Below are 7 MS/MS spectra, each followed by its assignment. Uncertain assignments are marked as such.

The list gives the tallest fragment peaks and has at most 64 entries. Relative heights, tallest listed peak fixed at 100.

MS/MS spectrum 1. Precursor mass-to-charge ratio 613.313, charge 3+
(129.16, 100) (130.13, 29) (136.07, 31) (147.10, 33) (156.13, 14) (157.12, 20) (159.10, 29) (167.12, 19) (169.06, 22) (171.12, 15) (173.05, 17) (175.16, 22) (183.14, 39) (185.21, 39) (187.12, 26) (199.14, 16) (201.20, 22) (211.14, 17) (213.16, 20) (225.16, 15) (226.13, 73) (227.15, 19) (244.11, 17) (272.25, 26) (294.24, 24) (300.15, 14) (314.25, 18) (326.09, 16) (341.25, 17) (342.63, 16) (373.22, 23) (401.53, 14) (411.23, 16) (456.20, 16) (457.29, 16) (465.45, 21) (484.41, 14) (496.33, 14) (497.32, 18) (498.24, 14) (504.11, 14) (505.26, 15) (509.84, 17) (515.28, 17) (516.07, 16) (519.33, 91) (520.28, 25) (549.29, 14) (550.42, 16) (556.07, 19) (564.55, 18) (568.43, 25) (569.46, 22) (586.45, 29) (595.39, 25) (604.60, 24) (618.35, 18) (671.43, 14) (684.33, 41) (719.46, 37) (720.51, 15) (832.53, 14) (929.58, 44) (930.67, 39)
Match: KSS[Phospho]WDPKPITVPQFK
Probability correct: 60%
Also possible: KS[Phospho]SWDPKPITVPQFK, 35%
Organism: Mus musculus
Annotation (best match):
147.10 y1 +K
294.24 y2 +F
519.33 y4 +PQ
618.35 y5 +V
719.46 y6 +T
832.53 y7 +I
929.58 y8 +P
465.45 y8²⁺
684.33 b5
129.16 y1-H2O
199.14 b2-NH3
342.63 b5²⁺ or b6-H3PO4²⁺
159.10 imm. W
520.28 y4 iso1
720.51 y6 iso1

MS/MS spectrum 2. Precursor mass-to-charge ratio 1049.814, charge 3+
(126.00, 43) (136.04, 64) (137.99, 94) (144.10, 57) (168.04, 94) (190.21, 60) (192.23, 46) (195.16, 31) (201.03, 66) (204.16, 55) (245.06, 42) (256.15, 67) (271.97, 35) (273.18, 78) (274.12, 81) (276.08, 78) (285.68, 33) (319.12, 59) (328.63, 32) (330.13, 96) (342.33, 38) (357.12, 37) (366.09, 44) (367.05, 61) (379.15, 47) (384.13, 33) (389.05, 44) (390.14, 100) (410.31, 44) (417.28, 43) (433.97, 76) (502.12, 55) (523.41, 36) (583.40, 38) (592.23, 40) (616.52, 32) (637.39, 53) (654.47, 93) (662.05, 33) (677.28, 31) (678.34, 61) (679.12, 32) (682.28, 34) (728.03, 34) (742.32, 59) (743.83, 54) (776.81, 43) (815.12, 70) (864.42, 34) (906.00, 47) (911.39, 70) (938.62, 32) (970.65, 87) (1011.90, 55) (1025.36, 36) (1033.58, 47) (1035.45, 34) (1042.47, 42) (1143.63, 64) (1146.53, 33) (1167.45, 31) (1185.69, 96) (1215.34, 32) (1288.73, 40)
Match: none found

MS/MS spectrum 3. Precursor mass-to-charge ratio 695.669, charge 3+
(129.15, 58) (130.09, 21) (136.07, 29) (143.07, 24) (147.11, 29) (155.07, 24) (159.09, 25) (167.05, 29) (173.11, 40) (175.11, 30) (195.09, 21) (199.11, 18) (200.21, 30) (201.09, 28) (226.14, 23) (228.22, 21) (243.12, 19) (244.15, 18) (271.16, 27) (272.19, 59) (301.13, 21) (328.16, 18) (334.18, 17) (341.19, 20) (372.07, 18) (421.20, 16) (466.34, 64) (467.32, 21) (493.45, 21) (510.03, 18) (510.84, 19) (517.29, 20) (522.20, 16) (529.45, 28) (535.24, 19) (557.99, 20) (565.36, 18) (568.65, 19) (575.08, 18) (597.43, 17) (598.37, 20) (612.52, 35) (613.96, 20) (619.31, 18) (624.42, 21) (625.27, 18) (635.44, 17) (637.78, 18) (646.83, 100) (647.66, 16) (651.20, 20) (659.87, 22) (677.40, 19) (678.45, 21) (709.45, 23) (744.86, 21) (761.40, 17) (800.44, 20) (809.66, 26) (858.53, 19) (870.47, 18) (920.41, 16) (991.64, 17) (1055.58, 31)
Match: AAGAVEAVCTGHTGKVS[Phospho]PPPR
Probability correct: 98%
Modified residues: phosphorylation on S17; Molecular formula: C85H142N27O30PS; Organism: Mus musculus; Residues whose order the peaks leave open: V5-K15, V16-S17
Annotation:
175.11 y1 +R
272.19 y2 +P
466.34 y4 +PP
143.07 b2 +AA
200.21 b3 +G
271.16 b4 +A
677.40 b15²⁺
529.45 y10-H3PO4²⁺
557.99 y11-H3PO4²⁺
659.87 y13-H3PO4²⁺
744.86 y15-H3PO4²⁺
761.40 b17-H3PO4²⁺
243.12 a4
858.53 y16²⁺ or b19-H3PO4²⁺
467.32 y4 iso1

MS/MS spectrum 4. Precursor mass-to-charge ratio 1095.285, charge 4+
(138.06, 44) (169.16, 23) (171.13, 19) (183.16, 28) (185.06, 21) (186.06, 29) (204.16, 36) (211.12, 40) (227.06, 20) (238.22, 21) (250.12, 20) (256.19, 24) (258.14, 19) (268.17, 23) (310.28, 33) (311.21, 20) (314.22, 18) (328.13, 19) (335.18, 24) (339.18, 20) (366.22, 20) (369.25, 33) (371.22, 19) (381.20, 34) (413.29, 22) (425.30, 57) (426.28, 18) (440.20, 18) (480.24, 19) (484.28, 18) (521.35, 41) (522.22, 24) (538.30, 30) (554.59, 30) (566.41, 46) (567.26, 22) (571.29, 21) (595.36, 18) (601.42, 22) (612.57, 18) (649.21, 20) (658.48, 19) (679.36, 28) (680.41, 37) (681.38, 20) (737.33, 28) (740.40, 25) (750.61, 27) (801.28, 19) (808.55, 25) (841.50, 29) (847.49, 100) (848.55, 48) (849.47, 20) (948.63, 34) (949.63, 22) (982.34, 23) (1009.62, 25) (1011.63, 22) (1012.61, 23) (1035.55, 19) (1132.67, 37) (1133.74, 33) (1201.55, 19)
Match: not identified

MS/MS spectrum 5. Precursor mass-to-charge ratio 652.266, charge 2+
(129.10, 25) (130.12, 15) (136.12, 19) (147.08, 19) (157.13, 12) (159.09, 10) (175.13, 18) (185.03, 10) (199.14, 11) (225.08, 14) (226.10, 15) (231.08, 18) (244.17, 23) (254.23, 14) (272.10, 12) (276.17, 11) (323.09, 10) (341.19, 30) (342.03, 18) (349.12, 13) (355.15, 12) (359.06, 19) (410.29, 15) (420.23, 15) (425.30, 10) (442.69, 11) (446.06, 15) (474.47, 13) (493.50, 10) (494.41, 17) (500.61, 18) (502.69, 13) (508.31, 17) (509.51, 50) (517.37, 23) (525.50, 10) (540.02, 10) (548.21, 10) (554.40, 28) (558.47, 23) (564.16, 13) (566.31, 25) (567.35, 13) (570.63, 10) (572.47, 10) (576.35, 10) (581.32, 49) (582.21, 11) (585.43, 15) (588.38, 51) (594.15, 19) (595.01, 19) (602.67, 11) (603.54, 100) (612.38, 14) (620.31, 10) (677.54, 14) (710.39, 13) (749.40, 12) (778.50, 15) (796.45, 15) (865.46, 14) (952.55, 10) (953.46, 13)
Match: GLS[Phospho]TSTQCSPDK
Probability correct: 95%
Modified residues: phosphorylation on S3; Molecular formula: C48H83N14O24PS; Residues whose order the peaks leave open: G1-T4, T6-C8, P10-D11
Annotation:
147.08 y1 +K
359.06 y3 +PD
446.06 y4 +S
778.50 y7 +TQC
865.46 y8 +S
129.10 y1-H2O
341.19 b4-H3PO4
508.31 b5-H2O
603.54 p-H3PO4²⁺

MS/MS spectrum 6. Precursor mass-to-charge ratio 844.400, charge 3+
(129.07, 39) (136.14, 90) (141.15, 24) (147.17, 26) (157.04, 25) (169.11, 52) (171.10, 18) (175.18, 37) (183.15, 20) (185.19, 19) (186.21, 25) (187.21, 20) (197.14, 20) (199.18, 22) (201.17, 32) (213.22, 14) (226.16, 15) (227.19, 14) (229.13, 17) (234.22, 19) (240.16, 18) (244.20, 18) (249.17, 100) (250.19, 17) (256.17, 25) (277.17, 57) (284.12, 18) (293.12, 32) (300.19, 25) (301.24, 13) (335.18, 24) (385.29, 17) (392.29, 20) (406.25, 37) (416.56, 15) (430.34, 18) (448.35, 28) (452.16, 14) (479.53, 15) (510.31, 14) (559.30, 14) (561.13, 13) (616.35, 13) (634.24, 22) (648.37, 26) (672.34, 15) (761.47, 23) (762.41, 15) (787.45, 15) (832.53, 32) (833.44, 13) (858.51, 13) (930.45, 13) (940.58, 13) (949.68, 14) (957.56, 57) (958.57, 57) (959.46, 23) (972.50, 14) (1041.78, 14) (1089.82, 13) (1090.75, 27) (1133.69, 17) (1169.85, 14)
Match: LYEVAIDGKEEDLGS[Phospho]PTGELTSK
Probability correct: 95%
Modified residues: phosphorylation on S15; Molecular formula: C106H172N25O44P; Organism: Mus musculus; Residues whose order the peaks leave open: L1-Y2, V4-S15, P16-T17, G18-E19
Annotation:
147.17 y1 +K
234.22 y2 +S
335.18 y3 +T
448.35 y4 +L
832.53 y8
277.17 b2 +LY
406.25 b3 +E
949.68 b17²⁺
129.07 y1-H2O
430.34 y4-H2O
616.35 y6-H2O
972.50 b9-NH3
940.58 b17-H2O²⁺
249.17 a2
136.14 imm. Y
833.44 y8 iso1

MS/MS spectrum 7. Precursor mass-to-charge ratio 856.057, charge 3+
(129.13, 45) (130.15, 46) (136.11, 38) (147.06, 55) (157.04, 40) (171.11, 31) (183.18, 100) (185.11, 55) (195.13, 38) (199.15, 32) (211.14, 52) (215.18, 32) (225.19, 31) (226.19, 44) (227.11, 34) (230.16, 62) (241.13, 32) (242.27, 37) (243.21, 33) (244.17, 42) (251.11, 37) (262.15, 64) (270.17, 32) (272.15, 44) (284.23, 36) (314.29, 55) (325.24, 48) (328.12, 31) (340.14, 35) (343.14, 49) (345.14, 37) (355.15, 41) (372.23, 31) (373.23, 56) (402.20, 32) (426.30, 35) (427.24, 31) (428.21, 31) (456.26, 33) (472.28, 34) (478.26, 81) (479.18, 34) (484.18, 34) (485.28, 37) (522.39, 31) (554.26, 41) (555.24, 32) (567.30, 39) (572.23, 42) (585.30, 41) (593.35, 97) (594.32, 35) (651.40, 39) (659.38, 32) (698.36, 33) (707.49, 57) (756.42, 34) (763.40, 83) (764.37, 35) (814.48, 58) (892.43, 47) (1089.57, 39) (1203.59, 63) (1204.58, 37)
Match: TQDGVALEIQPLNS[Phospho]QEGLDSEDK
Probability correct: 99%
Modified residues: phosphorylation on S14; Molecular formula: C103H169N28O46P; Organism: Mus musculus; Residues whose order the peaks leave open: T1-Q2, V5-A6, L7-E8, I9-Q10, P11-L12, N13-Q15, G17-L18, S20-E21
Annotation:
147.06 y1 +K
262.15 y2 +D
478.26 y4 +SE
593.35 y5 +D
763.40 y7 +GL
892.43 y8 +E
651.40 y11²⁺ +NS[Phospho]Q
756.42 y13²⁺ +PL
230.16 b2 +TQ
345.14 b3 +D
402.20 b4 +G
572.23 b6 +VA
814.48 b8 +LE
129.13 y1-H2O
479.18 y4 iso1
594.32 y5 iso1
764.37 y7 iso1

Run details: The sample originates from Mus musculus. Measurements were performed with Orbitrap Fusion Lumos as the instrument. The fragment scans are low resolution (about ±0.5 m/z).